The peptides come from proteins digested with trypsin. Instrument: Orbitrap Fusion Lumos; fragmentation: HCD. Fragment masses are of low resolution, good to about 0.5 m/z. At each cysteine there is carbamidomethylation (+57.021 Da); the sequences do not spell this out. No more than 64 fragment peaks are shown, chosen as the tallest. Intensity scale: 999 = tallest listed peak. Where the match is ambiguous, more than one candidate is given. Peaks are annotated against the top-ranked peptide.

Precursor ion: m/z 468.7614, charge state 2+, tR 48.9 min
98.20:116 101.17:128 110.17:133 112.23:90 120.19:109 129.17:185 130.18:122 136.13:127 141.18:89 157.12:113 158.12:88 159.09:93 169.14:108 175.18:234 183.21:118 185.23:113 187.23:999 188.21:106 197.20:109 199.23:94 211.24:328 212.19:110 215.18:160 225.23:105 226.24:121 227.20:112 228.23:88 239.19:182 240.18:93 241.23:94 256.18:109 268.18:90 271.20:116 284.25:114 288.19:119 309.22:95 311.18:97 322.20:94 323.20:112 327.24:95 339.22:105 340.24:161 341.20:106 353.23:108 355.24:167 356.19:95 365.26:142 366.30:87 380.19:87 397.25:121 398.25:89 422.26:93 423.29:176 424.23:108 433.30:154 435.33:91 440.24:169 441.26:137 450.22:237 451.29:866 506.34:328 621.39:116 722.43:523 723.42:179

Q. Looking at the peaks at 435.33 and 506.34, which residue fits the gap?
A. The gap equals 71.01 and corresponds to alanine (A), which has a residue mass of 71.04.

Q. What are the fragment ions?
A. y1 = 175.18 | y3 = 435.33 | y4 = 506.34 | y5 = 621.39 | y6 = 722.43 | b2 = 215.18 | y1-H2O = 157.12 | y2-NH3 = 271.20 | b2-H2O = 197.20 | a2 = 187.23 | y2 or a3 = 288.19 | immonium F = 120.19 | y6 isotope = 723.42

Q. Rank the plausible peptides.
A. TITDAFLR
Posterior probability: 0.99

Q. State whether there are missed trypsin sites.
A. No, none.

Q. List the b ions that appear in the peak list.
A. b2.

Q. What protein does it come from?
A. Uncharacterized protein (Tb11.55.0016, Q386Z1), residues 369 to 376.

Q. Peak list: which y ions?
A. y1, y3, y4, y5 and y6.